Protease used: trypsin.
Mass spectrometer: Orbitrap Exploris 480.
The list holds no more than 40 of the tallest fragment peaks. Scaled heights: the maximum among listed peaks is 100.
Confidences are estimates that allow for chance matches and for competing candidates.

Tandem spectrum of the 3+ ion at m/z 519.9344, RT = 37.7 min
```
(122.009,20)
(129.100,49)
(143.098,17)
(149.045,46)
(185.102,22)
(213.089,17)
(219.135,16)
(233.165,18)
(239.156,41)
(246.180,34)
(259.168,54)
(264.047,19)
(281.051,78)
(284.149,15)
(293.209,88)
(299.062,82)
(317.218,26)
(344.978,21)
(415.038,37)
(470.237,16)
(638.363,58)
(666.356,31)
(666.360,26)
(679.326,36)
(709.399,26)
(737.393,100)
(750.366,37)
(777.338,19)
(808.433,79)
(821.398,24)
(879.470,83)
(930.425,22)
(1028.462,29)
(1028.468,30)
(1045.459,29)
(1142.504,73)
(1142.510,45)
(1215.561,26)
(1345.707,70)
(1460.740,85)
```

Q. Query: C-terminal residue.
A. That is lysine (K).

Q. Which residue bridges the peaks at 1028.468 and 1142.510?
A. gap=114.042; residue=asparagine (N); residue mass=114.043

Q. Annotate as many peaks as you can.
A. y2 +VK = 246.180, y3 +A = 317.218, y6 +C[+45.9877]NV = 679.326, y7 +A = 750.366, y8 +A = 821.398, y13 = 1345.707, y14 +D = 1460.740, b2 +PD = 213.089, b4 +TR = 470.237, b5^2 +P = 284.149, b6 +V = 666.356, b7 +A = 737.393, b8 +A = 808.433, b9 +A = 879.470, b10 +C[+45.9877] = 1028.468, b11 +N = 1142.510, a6 = 638.363, a7 = 709.399, int. C[+45.9877]N = 264.047

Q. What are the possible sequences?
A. PDTRPVAAAC[+45.9877]NVAVK
Posterior probability: 99%

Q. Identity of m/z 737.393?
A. Identity of m/z 737.393: b7 - the first 7 residues (PDTRPVA), charge 1+.